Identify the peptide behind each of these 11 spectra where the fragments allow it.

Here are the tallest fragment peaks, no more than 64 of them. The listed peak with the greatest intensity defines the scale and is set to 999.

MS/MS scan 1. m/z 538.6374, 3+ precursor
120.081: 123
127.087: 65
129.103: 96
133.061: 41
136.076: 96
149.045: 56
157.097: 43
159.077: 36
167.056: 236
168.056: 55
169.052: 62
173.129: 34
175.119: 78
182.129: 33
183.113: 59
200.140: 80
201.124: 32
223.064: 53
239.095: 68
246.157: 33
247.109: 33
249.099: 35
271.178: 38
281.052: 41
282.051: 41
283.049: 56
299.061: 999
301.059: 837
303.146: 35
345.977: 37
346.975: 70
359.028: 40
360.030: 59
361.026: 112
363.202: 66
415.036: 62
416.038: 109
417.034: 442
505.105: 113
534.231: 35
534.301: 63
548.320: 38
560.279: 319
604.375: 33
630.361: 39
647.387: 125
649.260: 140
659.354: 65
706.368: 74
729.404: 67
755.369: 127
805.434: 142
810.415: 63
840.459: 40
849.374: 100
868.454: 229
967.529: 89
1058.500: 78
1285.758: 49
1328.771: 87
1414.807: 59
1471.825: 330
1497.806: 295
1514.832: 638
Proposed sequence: VGETRPDLVLK(+43.01)STR (highly likely, 90%)
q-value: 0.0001
Interpreted peaks: 129.10 a(2), 157.10 b(2), 175.12 y(1), 363.20 y(3), 534.30 y(4), 630.36 y(5)-NH3, 647.39 y(5), 729.40 y(12)^2, 755.37 b(7), 840.46 a(8), 868.45 b(8), 967.53 b(9), 1328.77 y(11), 1497.81 y(13)-NH3, 1514.83 y(13)

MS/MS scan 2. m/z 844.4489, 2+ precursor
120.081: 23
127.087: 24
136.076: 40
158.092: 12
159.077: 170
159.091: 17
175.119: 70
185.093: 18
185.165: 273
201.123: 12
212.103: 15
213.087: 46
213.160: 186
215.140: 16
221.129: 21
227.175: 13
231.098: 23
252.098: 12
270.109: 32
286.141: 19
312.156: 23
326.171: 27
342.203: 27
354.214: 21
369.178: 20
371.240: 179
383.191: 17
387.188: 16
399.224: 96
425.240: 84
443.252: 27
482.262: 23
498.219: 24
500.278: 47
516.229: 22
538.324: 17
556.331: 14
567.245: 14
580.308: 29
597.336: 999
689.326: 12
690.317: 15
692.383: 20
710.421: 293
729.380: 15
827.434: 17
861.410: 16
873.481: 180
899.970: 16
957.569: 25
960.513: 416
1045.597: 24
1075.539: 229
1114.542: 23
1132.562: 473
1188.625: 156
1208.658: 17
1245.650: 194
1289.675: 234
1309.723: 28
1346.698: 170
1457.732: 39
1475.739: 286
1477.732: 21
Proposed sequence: LVETLD(+57.02)SYIPEPVR (more likely than not, 75%)
Interpreted peaks: 136.08 Imm-Y, 158.09 y(1)-NH3, 175.12 y(1), 185.17 a(2), 213.09 internal ET-H2O, 213.16 b(2), 215.14 internal TL, 231.10 internal ET, 286.14 internal LD(+57.02), 326.17 internal EPV, 342.20 b(3), 354.21 y(3)-NH3, 369.18 internal TLD(+57.02)-H2O, 371.24 y(3), 387.19 internal TLD(+57.02), 425.24 b(4)-H2O, 443.25 b(4), 500.28 y(4), 516.23 internal ETLD(+57.02), 538.32 b(5)-H2O, 556.33 b(5), 580.31 y(5)-NH3, 597.34 y(5), 710.42 y(6), 873.48 y(7), 960.51 y(8), 1114.54 y(9)-H2O, 1132.56 y(9), 1188.63 b(10), 1245.65 y(10), 1346.70 y(11), 1457.73 y(12)-H2O, 1475.74 y(12)

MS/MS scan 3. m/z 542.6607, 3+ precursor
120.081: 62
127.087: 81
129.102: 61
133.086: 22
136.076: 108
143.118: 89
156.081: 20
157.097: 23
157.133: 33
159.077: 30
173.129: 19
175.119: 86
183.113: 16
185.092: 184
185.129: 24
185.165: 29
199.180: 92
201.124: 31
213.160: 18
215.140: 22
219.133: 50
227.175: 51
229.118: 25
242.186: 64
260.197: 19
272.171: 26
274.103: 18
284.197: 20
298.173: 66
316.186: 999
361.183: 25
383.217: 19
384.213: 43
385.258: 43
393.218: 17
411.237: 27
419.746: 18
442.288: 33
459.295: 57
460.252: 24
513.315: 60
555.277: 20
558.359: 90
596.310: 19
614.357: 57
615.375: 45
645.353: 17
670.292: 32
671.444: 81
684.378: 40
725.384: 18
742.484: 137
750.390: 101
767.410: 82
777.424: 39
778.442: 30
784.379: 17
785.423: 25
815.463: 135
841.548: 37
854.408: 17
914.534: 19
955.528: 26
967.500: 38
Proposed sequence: RGIDK(+43.01)ATVAIVAQLK (highly likely, 85%); alternatively (+43.01)-RGIDKATVAIVAQLK (less likely, 5%)
These differ only in where the modification sits.
Source protein: Chaperonin GroEL (groEL, P30718)
Interpreted peaks under the best match: 129.10 y(1)-H2O, 242.19 y(2)-H2O, 260.20 y(2), 298.17 b(5)-H2O^2, 384.21 b(7)-H2O^2, 393.22 b(7)^2, 459.30 y(4), 558.36 y(5), 596.31 b(5)-NH3, 671.44 y(6), 684.38 b(6), 742.48 y(7), 767.41 b(7)-H2O, 785.42 b(7), 841.55 y(8), 955.53 b(9)

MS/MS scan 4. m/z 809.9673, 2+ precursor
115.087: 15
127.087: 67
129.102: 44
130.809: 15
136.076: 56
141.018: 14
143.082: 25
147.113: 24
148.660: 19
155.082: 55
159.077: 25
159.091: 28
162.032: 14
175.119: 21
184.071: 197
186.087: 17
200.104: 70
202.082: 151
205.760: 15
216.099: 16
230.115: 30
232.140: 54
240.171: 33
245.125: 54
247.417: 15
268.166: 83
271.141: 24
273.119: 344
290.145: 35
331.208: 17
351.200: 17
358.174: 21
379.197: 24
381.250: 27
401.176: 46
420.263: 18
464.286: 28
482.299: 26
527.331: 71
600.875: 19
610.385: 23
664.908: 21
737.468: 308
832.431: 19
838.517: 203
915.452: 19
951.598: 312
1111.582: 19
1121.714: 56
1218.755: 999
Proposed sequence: (+43.01)-SAAQPGILTPIPVVGR (highly likely, 90%)
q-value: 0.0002
Interpreted peaks: 115.09 internal AA-CO, 127.09 internal PG-CO, 143.08 internal AA, 155.08 internal PG, 175.12 y(1), 184.07 b(2)-H2O, 200.10 internal AQ, 202.08 b(2), 232.14 y(2), 245.13 a(3), 268.17 internal PGI, 271.14 internal AAQ, 273.12 b(3), 331.21 y(3), 381.25 internal PGIL, 401.18 b(4), 482.30 internal PGILT, 527.33 y(5), 600.88 y(12)-H2O^2, 664.91 y(13)-H2O^2, 737.47 y(7), 838.52 y(8), 951.60 y(9), 1121.71 y(11), 1218.76 y(12)

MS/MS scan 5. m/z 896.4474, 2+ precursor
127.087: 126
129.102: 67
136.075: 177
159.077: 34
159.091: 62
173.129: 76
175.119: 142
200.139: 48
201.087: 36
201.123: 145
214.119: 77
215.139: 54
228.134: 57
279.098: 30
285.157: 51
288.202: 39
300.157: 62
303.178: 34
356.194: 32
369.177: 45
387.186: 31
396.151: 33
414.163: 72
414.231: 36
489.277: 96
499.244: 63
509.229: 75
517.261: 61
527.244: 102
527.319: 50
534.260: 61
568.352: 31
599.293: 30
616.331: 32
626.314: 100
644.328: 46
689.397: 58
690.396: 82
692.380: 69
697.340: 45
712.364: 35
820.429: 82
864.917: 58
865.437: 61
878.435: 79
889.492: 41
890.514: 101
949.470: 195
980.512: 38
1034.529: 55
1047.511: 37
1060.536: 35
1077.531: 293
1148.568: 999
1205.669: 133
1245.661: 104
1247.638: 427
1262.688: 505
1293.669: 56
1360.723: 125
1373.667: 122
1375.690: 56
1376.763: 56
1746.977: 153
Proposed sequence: TGN(+0.98)GTLVAQEQFEQLR (almost certain, 98%)
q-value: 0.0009
Source protein: Amino-acid acetyltransferase (argA, P22567)
Interpreted peaks: 159.08 b(2), 175.12 y(1), 215.14 internal TL, 288.20 y(2), 387.19 internal N(+0.98)GTL, 414.16 b(5)-H2O, 527.24 b(6)-H2O, 616.33 a(7), 626.31 b(7)-H2O, 644.33 b(7), 692.38 y(5), 697.34 b(8)-H2O, 820.43 y(6), 949.47 y(7), 1077.53 y(8), 1148.57 y(9), 1247.64 y(10), 1360.72 y(11)

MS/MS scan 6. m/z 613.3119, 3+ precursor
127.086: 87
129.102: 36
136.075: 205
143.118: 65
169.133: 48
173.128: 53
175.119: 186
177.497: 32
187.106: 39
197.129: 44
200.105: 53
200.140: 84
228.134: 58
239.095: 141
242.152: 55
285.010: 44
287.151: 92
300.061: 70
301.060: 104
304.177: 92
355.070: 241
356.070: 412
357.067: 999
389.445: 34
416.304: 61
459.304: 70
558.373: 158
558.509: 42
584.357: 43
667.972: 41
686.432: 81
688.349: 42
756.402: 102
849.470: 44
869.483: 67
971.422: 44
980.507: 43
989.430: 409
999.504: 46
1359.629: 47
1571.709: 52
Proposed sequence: FRPGTEEGDYQVK(+43.01)LR (highly likely, 90%)
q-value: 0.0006
Source protein: Translation initiation factor IF-3 (infC, Q9I0A0)
Interpreted peaks: 136.08 Imm-Y, 175.12 y(1), 287.15 b(2)-NH3, 304.18 b(2), 459.30 y(3), 558.37 y(4), 686.43 y(5), 688.35 b(6), 971.42 b(9)-H2O, 989.43 b(9)

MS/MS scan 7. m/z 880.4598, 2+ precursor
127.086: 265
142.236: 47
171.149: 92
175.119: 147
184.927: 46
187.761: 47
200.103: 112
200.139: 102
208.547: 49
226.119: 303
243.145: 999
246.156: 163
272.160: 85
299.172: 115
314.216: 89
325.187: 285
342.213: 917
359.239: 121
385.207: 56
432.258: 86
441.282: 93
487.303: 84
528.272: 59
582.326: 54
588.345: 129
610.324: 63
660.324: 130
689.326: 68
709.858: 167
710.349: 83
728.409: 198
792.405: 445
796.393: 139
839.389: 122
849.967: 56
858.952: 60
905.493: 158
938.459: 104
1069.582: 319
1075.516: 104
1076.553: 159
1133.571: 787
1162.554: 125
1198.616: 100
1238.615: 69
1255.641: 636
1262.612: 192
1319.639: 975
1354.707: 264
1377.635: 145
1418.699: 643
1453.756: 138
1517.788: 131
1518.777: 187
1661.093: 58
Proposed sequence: AK(+43.01)VVGEGGNLGM(+15.99)TQLAR (more likely than not, 80%); alternatively (+43.01)-AKVVGEGGNLGM(+15.99)TQLAR (less likely, 5%)
These differ only in where the modification sits.
Source protein: NAD-specific glutamate dehydrogenase (gdhB, Q9HZE0)
Interpreted peaks under the best match: 175.12 y(1), 226.12 b(2)-NH3, 243.15 b(2), 246.16 y(2), 314.22 a(3), 325.19 b(3)-NH3, 342.21 b(3), 359.24 y(3), 385.21 internal VVGE, 441.28 b(4), 487.30 y(4), 588.35 y(5), 610.32 b(6)-NH3, 660.32 y(13)^2, 709.86 y(14)^2, 728.41 y(7)-CH4SO, 792.41 y(7), 905.49 y(8), 1069.58 y(11)-CH4SO, 1076.55 y(10), 1133.57 y(11), 1198.62 y(12)-CH4SO, 1255.64 y(13)-CH4SO, 1262.61 y(12), 1319.64 y(13), 1354.71 y(14)-CH4SO, 1418.70 y(14), 1517.79 y(15)

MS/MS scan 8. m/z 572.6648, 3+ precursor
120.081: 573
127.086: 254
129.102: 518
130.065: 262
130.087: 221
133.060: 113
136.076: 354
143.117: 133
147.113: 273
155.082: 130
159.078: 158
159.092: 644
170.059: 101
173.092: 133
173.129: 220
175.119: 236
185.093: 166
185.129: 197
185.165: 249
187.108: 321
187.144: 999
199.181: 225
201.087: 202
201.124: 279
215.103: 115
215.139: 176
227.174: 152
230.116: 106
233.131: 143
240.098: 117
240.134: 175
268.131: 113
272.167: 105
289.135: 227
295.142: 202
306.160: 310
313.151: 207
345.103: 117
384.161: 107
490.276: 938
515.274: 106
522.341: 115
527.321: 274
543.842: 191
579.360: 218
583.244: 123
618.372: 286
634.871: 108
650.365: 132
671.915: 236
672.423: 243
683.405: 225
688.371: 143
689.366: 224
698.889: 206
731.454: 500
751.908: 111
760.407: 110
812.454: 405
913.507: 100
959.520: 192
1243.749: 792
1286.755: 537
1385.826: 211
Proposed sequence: AGTTVEALAK(+43.01)LKPAFR (more likely than not, 80%)
Interpreted peaks: 120.08 Imm-F, 175.12 y(1), 230.12 b(3), 313.15 b(4)-H2O, 490.28 y(4), 543.84 y(9)^2, 579.36 y(10)^2, 618.37 y(5), 634.87 y(11)-H2O^2, 731.45 y(6), 1286.76 y(11), 1385.83 y(12)

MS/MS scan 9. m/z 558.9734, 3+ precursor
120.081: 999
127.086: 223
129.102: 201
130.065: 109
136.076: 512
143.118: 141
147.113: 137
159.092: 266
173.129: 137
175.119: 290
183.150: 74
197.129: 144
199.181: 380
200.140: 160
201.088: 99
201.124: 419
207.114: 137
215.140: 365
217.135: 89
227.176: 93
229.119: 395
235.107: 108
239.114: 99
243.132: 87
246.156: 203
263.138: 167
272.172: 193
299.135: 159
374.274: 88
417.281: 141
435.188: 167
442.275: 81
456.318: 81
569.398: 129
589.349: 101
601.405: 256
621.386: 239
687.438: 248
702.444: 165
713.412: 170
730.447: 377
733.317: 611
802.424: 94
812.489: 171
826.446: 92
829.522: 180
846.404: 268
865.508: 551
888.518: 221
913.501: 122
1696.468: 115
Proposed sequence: YAEAPSNIVEALVK(+43.01)K (highly likely, 90%)
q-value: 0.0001
Source protein: Elongation factor G 1 (fusA, Q9HWD2)
Interpreted peaks: 129.10 y(1)-H2O, 136.08 Imm-Y, 147.11 y(1), 207.11 a(2), 235.11 b(2), 299.14 internal PSN, 417.28 y(3), 435.19 b(4), 601.41 y(5), 730.45 y(6), 733.32 b(7), 812.49 y(7)-NH3, 829.52 y(7), 846.40 b(8)

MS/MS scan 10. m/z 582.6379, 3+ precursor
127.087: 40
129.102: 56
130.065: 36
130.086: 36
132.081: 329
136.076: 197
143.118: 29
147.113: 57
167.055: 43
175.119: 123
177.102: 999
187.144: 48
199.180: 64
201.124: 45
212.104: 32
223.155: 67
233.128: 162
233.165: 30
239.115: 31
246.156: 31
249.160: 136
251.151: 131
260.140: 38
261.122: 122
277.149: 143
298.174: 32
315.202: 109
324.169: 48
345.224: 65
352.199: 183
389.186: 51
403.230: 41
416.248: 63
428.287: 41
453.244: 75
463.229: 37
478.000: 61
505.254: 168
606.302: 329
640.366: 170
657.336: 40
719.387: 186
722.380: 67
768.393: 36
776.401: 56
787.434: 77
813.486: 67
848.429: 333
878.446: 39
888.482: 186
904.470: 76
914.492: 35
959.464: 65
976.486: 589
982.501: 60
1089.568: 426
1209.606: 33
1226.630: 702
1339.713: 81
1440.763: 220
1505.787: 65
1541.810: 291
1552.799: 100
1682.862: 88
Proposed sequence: unidentified

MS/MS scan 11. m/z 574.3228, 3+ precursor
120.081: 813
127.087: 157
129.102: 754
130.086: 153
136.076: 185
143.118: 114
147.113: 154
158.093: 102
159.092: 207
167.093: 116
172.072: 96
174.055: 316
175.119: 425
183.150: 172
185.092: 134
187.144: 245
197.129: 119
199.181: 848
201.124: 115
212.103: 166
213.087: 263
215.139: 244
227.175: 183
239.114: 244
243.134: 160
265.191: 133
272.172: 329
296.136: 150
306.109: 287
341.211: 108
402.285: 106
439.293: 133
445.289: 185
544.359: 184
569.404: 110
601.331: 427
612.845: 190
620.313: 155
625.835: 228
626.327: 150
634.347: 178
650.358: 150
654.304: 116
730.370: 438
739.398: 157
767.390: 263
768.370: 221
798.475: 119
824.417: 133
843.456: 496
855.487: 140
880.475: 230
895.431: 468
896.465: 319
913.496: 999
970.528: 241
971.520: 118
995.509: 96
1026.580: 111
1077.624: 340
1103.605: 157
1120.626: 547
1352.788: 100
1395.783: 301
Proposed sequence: DPLKFPDLNHVVK(+43.01)R (highly likely, 85%)
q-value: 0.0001
Source protein: Catalase A (katA, O52762)
Interpreted peaks: 120.08 Imm-F, 158.09 y(1)-NH3, 175.12 y(1), 185.09 a(2), 213.09 b(2), 341.21 y(5)^2, 445.29 y(3), 544.36 y(4), 601.33 b(5), 625.84 y(10)-NH3^2, 634.35 y(10)^2, 1103.61 y(9)-NH3, 1120.63 y(9), 1395.78 y(11)

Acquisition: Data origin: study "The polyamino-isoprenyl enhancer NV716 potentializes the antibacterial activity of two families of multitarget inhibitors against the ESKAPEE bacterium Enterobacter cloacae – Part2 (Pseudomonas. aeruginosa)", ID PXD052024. Sample origin: Pseudomonas aeruginosa BWHPSA046. Lysate (1 mg/mL) incubated with CyC32yne 200 µM or DMSO overnight; click reaction with desthiobiotin-PEG3-azide; acetone precipitation; streptavidin enrichment; in-gel trypsin digestion; nanoLC-MS/MS on Q Exactive Plus (HCD). Proteins were cut into peptides with trypsin. Measurements were performed with Q Exactive Plus as the instrument. Where isotope peaks gave a fragment's charge, it was converted to its singly charged m/z.